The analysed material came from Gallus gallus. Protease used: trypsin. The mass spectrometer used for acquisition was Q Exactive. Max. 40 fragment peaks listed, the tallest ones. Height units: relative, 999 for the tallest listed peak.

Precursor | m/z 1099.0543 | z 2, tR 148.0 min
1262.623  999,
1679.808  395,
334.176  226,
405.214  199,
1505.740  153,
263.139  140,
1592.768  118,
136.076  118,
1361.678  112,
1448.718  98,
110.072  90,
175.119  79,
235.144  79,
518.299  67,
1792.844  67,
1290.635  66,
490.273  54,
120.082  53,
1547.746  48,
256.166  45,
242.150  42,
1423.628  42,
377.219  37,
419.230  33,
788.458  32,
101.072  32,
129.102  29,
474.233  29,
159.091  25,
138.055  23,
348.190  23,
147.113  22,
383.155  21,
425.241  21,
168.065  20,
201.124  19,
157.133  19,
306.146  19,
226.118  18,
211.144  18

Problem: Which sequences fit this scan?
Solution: YVAAISSGSVPC(mmts)VESAVTALAR 0.99

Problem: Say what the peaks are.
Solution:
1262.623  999 y12,
1679.808  395 y17,
334.176  226 b3,
405.214  199 b4,
1505.740  153 y15,
263.139  140 b2,
1592.768  118 y16,
136.076  118 immonium Y,
1361.678  112 y13,
1448.718  98 y14,
110.072  90 unknown,
175.119  79 y1,
235.144  79 a2,
518.299  67 b5,
1792.844  67 unknown,
1290.635  66 unknown,
490.273  54 unknown,
120.082  53 unknown,
1547.746  48 unknown,
256.166  45 int AAI,
242.150  42 int VAA,
1423.628  42 unknown,
377.219  37 a4,
419.230  33 unknown,
788.458  32 y8,
101.072  32 unknown,
129.102  29 unknown,
474.233  29 unknown,
159.091  25 unknown,
138.055  23 unknown,
348.190  23 unknown,
147.113  22 unknown,
383.155  21 unknown,
425.241  21 unknown,
168.065  20 unknown,
201.124  19 int IS,
157.133  19 unknown,
306.146  19 unknown,
226.118  18 unknown,
211.144  18 unknown

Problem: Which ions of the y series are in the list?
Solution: y1, y8, y12, y13, y14, y15, y16 and y17.

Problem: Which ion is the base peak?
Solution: Identity of m/z 1262.623: y12 - the last 12 residues (PCVESAVTALAR), charge 1+.

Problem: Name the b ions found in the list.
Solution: b2, b3, b4 and b5.

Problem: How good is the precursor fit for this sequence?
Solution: +1.0 ppm, based on a calculated m/z of 1099.0532.